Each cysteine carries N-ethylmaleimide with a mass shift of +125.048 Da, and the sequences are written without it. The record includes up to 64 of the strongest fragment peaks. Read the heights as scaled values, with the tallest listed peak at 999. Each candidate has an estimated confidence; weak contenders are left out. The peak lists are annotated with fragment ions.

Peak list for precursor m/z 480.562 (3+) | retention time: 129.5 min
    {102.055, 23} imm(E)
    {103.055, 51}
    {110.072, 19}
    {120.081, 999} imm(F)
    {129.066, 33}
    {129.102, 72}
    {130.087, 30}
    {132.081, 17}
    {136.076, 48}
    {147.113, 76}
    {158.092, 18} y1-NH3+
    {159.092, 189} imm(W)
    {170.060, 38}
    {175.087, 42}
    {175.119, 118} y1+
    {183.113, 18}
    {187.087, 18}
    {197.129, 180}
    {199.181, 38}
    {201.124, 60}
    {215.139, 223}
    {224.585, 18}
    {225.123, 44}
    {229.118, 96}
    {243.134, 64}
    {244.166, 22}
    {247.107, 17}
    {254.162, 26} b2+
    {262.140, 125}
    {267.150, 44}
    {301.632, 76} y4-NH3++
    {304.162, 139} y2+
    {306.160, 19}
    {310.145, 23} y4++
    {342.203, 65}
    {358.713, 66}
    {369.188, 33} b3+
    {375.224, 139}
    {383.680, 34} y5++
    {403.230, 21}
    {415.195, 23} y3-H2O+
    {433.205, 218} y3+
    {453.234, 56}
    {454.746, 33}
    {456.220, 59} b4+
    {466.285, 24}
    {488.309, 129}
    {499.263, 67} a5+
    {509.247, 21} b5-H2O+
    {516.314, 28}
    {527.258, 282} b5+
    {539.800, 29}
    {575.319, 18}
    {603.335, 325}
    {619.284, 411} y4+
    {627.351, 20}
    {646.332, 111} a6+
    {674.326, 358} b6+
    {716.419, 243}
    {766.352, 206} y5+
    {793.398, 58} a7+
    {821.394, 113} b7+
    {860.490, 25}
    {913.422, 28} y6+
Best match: RPDSAFFWEER
Confidence in the match: high, 99%
Formula: C66H90N18O19
Theoretical neutral mass: 1438.6630 Da
Matched intensity: 58%
Cleavages seen: 9 of 10
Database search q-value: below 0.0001
From protein: Rho-associated protein kinase (Rok, Q9U779)
Position in protein: 126-136
Species: Drosophila melanogaster
Observed mass: 1438.664 Da
Order not fixed by the main ion series: R1-P2
Apparently also in the isolation window: EIIDIIDK, charge 2, m/z 479.78; its peaks: y1+ 147.113, b2+ 243.134, y2+ 262.140, y3+ 375.224, y4+ 488.309, y5+ 603.335, y6+ 716.419

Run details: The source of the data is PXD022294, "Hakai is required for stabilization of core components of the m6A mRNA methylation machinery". The specimen is from Drosophila melanogaster. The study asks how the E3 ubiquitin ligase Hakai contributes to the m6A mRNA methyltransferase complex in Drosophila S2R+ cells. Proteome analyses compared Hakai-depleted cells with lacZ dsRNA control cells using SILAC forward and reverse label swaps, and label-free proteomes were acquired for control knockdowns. Sample details: strain: S2R+; material: cells; genotype: control knockdown (lacZ dsRNA). Cleaved with trypsin. Instrument: Q Exactive Plus (fragmentation by HCD).